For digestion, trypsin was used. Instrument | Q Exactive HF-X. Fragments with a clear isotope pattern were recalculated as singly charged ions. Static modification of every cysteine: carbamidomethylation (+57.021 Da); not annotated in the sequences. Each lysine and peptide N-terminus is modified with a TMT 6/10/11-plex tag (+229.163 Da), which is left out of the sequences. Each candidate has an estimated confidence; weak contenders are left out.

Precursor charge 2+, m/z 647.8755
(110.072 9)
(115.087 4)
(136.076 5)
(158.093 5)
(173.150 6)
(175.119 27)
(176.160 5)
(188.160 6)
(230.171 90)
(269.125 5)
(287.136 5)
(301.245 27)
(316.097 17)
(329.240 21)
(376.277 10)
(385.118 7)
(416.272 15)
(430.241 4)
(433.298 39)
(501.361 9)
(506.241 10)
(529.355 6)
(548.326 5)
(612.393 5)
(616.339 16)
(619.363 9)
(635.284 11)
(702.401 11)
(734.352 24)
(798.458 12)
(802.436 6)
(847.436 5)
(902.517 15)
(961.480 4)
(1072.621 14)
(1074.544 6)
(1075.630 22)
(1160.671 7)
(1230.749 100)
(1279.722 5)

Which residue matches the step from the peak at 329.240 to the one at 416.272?
Observed difference: 87.032. Matching residue: serine (S). Residue mass: 87.032.

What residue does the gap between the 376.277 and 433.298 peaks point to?
A difference of 57.021 is observed; it matches glycine (G), residue mass 57.021.

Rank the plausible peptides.
VSLM[Oxidation]ADGK, probability 99%

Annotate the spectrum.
[(230.171, "cleaved tag"), (301.245, "a1"), (329.240, "b1"), (376.277, "y1"), (416.272, "b2"), (433.298, "y2"), (501.361, "a3"), (529.355, "b3"), (548.326, "y3"), (612.393, "b4-CH4SO"), (619.363, "y4"), (702.401, "y5-CH4SO"), (798.458, "b6-CH4SO"), (902.517, "y7-CH4SO")]

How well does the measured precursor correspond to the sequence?
Compared with the calculated m/z (647.8757), the error amounts to -0.3 ppm.

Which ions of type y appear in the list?
y1, y2, y3 and y4.